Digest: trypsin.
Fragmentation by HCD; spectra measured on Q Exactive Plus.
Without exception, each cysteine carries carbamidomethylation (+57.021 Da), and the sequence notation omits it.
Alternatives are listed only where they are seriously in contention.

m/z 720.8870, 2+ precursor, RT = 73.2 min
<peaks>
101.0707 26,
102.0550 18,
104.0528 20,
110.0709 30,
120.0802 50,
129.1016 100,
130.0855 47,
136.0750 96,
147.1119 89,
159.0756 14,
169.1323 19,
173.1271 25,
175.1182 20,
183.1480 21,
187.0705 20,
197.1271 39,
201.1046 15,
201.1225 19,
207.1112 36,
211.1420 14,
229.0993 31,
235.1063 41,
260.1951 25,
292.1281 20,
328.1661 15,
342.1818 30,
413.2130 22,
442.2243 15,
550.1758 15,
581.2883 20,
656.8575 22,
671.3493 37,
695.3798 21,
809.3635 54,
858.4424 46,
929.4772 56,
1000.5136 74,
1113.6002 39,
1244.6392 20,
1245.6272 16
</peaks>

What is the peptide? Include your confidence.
{"VPMLAAYAYRASK": 0.99}

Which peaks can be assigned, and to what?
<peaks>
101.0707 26 ?,
102.0550 18 ?,
104.0528 20 M immonium,
110.0709 30 ?,
120.0802 50 ?,
129.1016 100 y1-H2O,
130.0855 47 y1-NH3,
136.0750 96 Y immonium,
147.1119 89 y1,
159.0756 14 internal AS,
169.1323 19 a2,
173.1271 25 ?,
175.1182 20 ?,
183.1480 21 ?,
187.0705 20 ?,
197.1271 39 b2,
201.1046 15 internal PM-CO,
201.1225 19 ?,
207.1112 36 internal AY-CO,
211.1420 14 ?,
229.0993 31 internal PM,
235.1063 41 internal AY,
260.1951 25 ?,
292.1281 20 ?,
328.1661 15 b3,
342.1818 30 internal PML,
413.2130 22 ?,
442.2243 15 ?,
550.1758 15 ?,
581.2883 20 ?,
656.8575 22 ?,
671.3493 37 y12^2,
695.3798 21 y6,
809.3635 54 ?,
858.4424 46 y7,
929.4772 56 y8,
1000.5136 74 y9,
1113.6002 39 y10,
1244.6392 20 y11,
1245.6272 16 ?
</peaks>

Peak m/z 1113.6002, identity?
m/z 1113.6002, ion y10, the last 10 residues (LAAYAYRASK), charge 1+.